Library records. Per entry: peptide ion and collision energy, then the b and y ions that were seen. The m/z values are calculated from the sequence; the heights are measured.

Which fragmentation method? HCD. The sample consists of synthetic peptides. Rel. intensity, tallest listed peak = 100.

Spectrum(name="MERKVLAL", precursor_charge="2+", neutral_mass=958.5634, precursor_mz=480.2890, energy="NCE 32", moz=[132.102, 203.139, 261.090, 322.681, 379.223, 414.742, 417.191, 545.286, 644.355, 699.488, 757.439, 828.476], abundance=[100.00, 76.56, 13.96, 18.16, 44.43, 45.73, 10.02, 40.87, 73.68, 6.56, 89.89, 43.19], ion=["y1", "y2", "b2", "b5²⁺", "b6²⁺", "b7²⁺", "b3", "b4", "b5", "y6", "b6", "b7"])

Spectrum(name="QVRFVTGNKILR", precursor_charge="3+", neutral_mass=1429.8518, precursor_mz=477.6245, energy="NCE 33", moz=[175.119, 192.621, 201.147, 228.134, 265.195, 266.156, 288.203, 315.690, 322.216, 350.727, 366.214, 384.235, 401.287, 450.785, 451.746, 524.319, 529.382, 531.304, 572.335, 602.370, 628.877, 630.372, 643.425, 651.904, 700.446, 731.420, 788.441, 801.494, 900.562, 902.484, 1030.579, 1047.631], abundance=[46.88, 1.12, 2.19, 2.30, 13.61, 5.95, 60.50, 3.28, 11.43, 13.83, 2.58, 11.39, 100.00, 3.06, 0.62, 3.10, 35.06, 24.05, 4.93, 25.10, 0.84, 21.42, 19.56, 10.77, 34.72, 7.42, 16.50, 19.92, 1.12, 11.26, 1.65, 0.74], ion=["y1", "b3²⁺", "y3²⁺", "b2", "y4²⁺", "b4²⁺", "y2", "b5²⁺", "y5²⁺", "y6²⁺", "b6²⁺", "b3", "y3", "y8²⁺", "b8²⁺", "y9²⁺", "y4", "b4", "b10²⁺", "y10²⁺", "b11²⁺", "b5", "y5", "y11²⁺", "y6", "b6", "b7", "y7", "y8", "b8", "b9", "y9"])

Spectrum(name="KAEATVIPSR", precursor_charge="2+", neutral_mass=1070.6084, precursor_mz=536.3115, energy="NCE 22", moz=[175.119, 200.139, 329.182, 359.204, 400.219, 472.288, 501.267, 571.356, 600.335, 672.404, 713.419, 743.441, 872.484, 943.521], abundance=[7.81, 20.94, 16.60, 45.56, 23.63, 31.08, 12.00, 30.62, 20.15, 46.70, 33.91, 40.11, 69.24, 100.00], ion=["y1", "b2", "b3", "y3", "b4", "y4", "b5", "y5", "b6", "y6", "b7", "y7", "y8", "y9"])

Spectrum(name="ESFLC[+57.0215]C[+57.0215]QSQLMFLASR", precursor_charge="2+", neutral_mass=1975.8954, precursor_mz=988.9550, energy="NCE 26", moz=[175.119, 217.082, 262.151, 333.188, 364.150, 446.272, 477.234, 593.341, 637.265, 724.381, 750.841, 807.383, 837.465, 880.918, 965.524, 1052.556, 1180.614, 1253.529, 1340.645, 1384.569, 1500.676, 1613.760], abundance=[15.93, 9.26, 39.48, 89.36, 39.92, 57.42, 13.56, 66.06, 9.17, 61.62, 32.67, 16.04, 48.02, 14.77, 24.48, 73.83, 38.62, 17.10, 100.00, 11.93, 79.20, 12.61], ion=["y1", "b2", "y2", "y3", "b3", "y4", "b4", "y5", "b5", "y6", "y12²⁺", "y13²⁺", "y7", "y14²⁺", "y8", "y9", "y10", "b10", "y11", "b11", "y12", "y13"])

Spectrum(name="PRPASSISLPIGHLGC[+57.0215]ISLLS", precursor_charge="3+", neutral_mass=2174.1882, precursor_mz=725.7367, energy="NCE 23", moz=[106.050, 110.071, 219.134, 254.161, 332.218, 355.203, 398.719, 419.250, 455.261, 503.788, 560.330, 585.321, 596.315, 633.847, 657.370, 690.389, 709.399, 713.912, 742.423, 749.386, 796.431, 822.438, 878.980, 909.515, 922.496, 979.038, 1035.580, 1056.551, 1119.652, 1169.635, 1266.688], abundance=[1.00, 0.73, 23.65, 1.23, 1.80, 1.20, 6.49, 2.13, 15.49, 2.36, 1.12, 0.39, 0.55, 3.19, 1.31, 0.45, 1.56, 2.67, 2.08, 0.41, 4.58, 11.87, 17.63, 12.96, 35.30, 100.00, 3.57, 0.64, 0.57, 0.49, 4.89], ion=["y1", "imm H", "y2", "b2", "y3", "b7²⁺", "b8²⁺", "y4", "b9²⁺", "b10²⁺", "b11²⁺", "y11²⁺", "b6", "y12²⁺", "b13²⁺", "y13²⁺", "b7", "b14²⁺", "b15²⁺", "y7", "b8", "b16²⁺", "b17²⁺", "b9", "b18²⁺", "b19²⁺", "b20²⁺", "y10", "b11", "y11", "y12"])

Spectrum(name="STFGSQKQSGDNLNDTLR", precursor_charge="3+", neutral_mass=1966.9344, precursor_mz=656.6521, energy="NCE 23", moz=[175.119, 189.087, 288.203, 309.664, 336.155, 366.206, 389.251, 393.177, 423.227, 432.714, 476.230, 480.209, 480.741, 504.278, 509.252, 552.768, 562.254, 608.267, 616.797, 618.321, 675.818, 680.844, 731.405, 732.839, 736.362, 744.874, 788.390, 790.353, 816.900, 845.448, 864.421, 890.435, 940.958, 951.453, 960.474, 1008.474, 1017.496, 1104.528, 1123.501, 1232.587, 1237.544], abundance=[3.42, 30.79, 1.21, 1.07, 2.54, 3.81, 6.28, 4.79, 5.12, 4.04, 5.40, 2.23, 1.05, 13.22, 2.15, 5.38, 9.64, 2.80, 2.72, 73.39, 29.52, 9.52, 16.32, 5.16, 8.34, 10.53, 22.35, 2.71, 89.01, 10.36, 5.60, 100.00, 1.25, 3.15, 3.99, 2.12, 7.32, 5.35, 4.54, 1.33, 2.40], ion=["y1", "b2", "y2", "y5²⁺", "b3", "y6²⁺", "y3", "b4", "y7²⁺", "b8²⁺", "b9²⁺", "b5", "y8²⁺", "y4", "y9²⁺", "y10²⁺", "b11²⁺", "b6", "y11²⁺", "y5", "b13²⁺", "y12²⁺", "y6", "b14²⁺", "b7", "y13²⁺", "y14²⁺", "b15²⁺", "y15²⁺", "y7", "b8", "y16²⁺", "y17²⁺", "b9", "y8", "b10", "y9", "y10", "b11", "y11", "b12"])

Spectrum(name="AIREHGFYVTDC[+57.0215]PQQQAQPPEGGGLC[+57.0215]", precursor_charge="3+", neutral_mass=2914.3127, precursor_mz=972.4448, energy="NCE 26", moz=[179.048, 292.133, 349.154, 406.214, 463.197, 470.272, 487.746, 537.280, 607.331, 645.317, 689.292, 725.333, 786.345, 811.421, 837.888, 901.918, 914.404, 965.947, 974.484, 1001.465, 1065.495, 1073.553, 1114.021, 1174.600, 1227.069, 1255.579, 1284.090, 1289.627, 1312.601, 1369.143, 1369.616, 1449.658, 1466.669, 1802.828], abundance=[40.70, 6.11, 2.01, 1.51, 3.21, 2.11, 5.80, 3.74, 4.70, 5.17, 6.96, 5.56, 100.00, 5.55, 5.12, 8.17, 1.30, 13.48, 4.90, 18.92, 57.47, 9.09, 2.79, 1.92, 3.13, 1.90, 2.10, 9.56, 9.22, 6.99, 9.89, 4.78, 1.90, 1.45], ion=["y1", "y2", "y3", "b7²⁺", "y5", "b4", "b8²⁺", "b9²⁺", "b5", "b11²⁺", "y7", "b12²⁺", "y8", "b7", "b14²⁺", "b15²⁺", "y9", "b16²⁺", "b8", "b17²⁺", "b18²⁺", "b9", "b19²⁺", "b10", "b21²⁺", "b22²⁺", "b23²⁺", "b11", "b24²⁺", "b25²⁺", "y13", "b12", "y14", "b15"])

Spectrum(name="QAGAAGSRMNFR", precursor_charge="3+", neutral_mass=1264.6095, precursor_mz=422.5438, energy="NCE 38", moz=[175.119, 200.103, 284.139, 322.187, 434.216, 436.230, 469.735, 505.253, 533.764, 567.271, 569.283], abundance=[100.00, 19.53, 6.25, 7.66, 42.94, 14.42, 81.35, 6.92, 69.09, 28.25, 25.90], ion=["y1", "b2", "y4²⁺", "y2", "y7²⁺", "y3", "y8²⁺", "y9²⁺", "y10²⁺", "y4", "y11²⁺"])

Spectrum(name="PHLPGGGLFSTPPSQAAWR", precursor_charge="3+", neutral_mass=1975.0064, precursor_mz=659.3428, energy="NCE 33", moz=[175.119, 235.119, 348.203, 365.206, 408.212, 432.235, 438.740, 456.738, 482.256, 502.277, 503.272, 507.262, 559.299, 616.320, 631.331, 718.363, 729.404, 815.416, 876.473, 912.469, 963.505, 1013.516, 1064.552, 1100.548], abundance=[13.71, 33.23, 12.29, 2.87, 13.75, 2.85, 2.78, 100.00, 2.65, 4.10, 4.44, 2.42, 4.39, 20.12, 8.76, 10.97, 39.79, 50.49, 10.76, 66.89, 4.85, 7.33, 15.23, 5.62], ion=["y1", "b2", "b3", "b8²⁺", "y7²⁺", "y3", "b9²⁺", "y8²⁺", "b10²⁺", "b5", "y4", "y9²⁺", "b6", "b7", "y5", "y6", "b8", "y7", "b9", "y8", "b10", "y9", "b11", "y10"])